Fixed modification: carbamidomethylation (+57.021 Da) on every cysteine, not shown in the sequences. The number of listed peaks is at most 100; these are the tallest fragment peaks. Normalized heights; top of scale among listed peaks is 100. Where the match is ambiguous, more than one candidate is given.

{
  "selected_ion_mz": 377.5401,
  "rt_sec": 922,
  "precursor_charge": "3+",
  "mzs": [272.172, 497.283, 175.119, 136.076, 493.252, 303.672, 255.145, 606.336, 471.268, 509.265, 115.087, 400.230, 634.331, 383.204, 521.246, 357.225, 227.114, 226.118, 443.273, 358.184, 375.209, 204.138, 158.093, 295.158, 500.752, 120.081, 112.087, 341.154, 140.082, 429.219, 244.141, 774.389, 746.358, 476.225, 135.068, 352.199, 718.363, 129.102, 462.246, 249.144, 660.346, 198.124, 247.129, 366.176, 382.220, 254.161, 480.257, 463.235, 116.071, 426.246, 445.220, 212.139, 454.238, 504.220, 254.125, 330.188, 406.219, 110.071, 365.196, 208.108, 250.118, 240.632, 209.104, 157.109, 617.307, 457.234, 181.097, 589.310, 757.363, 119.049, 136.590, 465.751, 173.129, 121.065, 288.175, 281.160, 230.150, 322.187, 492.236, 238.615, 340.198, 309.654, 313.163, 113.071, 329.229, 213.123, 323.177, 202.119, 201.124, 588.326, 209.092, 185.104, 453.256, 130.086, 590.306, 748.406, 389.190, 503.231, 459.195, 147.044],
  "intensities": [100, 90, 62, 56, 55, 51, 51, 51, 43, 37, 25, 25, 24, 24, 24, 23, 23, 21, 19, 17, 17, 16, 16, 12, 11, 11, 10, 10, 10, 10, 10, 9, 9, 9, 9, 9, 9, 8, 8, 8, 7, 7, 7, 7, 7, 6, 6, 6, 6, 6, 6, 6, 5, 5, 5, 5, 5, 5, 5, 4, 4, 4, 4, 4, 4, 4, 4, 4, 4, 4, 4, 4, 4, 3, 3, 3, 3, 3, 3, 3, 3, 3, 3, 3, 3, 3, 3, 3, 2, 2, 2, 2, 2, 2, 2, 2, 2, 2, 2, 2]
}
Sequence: LSRNYPQPR
Certainty: 0.99
Modifications: none
Chemical formula: C49H79N17O14
Error: -0.7 ppm
Matched intensity: 64%
Cleavages seen: 8 of 8
Neutral mass: 1129.598 Da
Residues the ladder does not order: none
Ions assigned:
112.087 Imm-R-NH3
136.076 Imm-Y
136.590 y2^2
157.109 y1-H2O
158.093 y1-NH3
173.129 a2
175.119 y1
198.124 int(PQ-CO)
201.124 b2
226.118 int(PQ)
240.632 y4-NH3^2
244.141 int(SR)
249.144 y4^2
254.161 y2-H2O
255.145 y2-NH3
272.172 y2
329.229 a3
340.198 b3-NH3
357.225 b3
358.184 int(SRN)
382.220 y3-H2O
383.204 y3-NH3
400.230 y3
443.273 a4
453.256 b4-H2O
454.238 b4-NH3
457.234 y7-NH3^2
465.751 y7^2
471.268 b4
480.257 y4-NH3
497.283 y4
500.752 y8-NH3^2
509.265 y8^2
521.246 int(SRNY)
606.336 a5
617.307 b5-NH3
634.331 b5
660.346 y5
757.363 y6-NH3
774.389 y6

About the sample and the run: Experimental condition: run type: standard. Fragmentation mode: HCD. Origin: chemical peptide synthesis.